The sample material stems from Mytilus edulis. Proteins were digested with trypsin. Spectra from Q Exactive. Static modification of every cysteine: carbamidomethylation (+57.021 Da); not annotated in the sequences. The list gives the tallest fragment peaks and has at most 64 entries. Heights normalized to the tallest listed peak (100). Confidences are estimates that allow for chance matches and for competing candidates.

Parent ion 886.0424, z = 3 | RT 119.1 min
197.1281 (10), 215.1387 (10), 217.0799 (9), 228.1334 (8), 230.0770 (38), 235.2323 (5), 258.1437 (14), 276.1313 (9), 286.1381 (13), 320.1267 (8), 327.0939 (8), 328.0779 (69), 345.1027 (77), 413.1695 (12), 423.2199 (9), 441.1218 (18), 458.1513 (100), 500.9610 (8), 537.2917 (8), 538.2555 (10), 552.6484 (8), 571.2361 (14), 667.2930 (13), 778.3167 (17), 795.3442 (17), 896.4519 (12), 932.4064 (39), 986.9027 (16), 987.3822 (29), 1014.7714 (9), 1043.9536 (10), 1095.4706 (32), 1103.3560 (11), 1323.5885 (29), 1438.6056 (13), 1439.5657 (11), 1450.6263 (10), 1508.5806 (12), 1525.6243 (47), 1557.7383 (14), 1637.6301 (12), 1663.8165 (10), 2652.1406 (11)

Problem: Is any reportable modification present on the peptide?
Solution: Yes. Modification entry: acetylation on the N-terminus.

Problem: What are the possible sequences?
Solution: [Acetyl]-ADNDLLGDFQSDNNYHQEDFEK (confidence 99%)

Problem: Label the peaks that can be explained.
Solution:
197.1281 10 ?
215.1387 10 ?
217.0799 9 ?
228.1334 8 ?
230.0770 38 int DN
235.2323 5 ?
258.1437 14 y2-H2O
276.1313 9 ?
286.1381 13 int LGD
320.1267 8 int GDF
327.0939 8 ?
328.0779 69 ?
345.1027 77 int DND
413.1695 12 ?
423.2199 9 y3
441.1218 18 b4-NH3
458.1513 100 b4
500.9610 8 ?
537.2917 8 ?
538.2555 10 y4
552.6484 8 ?
571.2361 14 b5
667.2930 13 y5
778.3167 17 y6-NH3
795.3442 17 y6
896.4519 12 ?
932.4064 39 y7
986.9027 16 y16²⁺
987.3822 29 ?
1014.7714 9 ?
1043.9536 10 ?
1095.4706 32 y8
1103.3560 11 ?
1323.5885 29 ?
1438.6056 13 y11
1439.5657 11 ?
1450.6263 10 ?
1508.5806 12 y12-NH3
1525.6243 47 y12
1557.7383 14 ?
1637.6301 12 ?
1663.8165 10 ?
2652.1406 11 ?

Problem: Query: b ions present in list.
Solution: b4 and b5.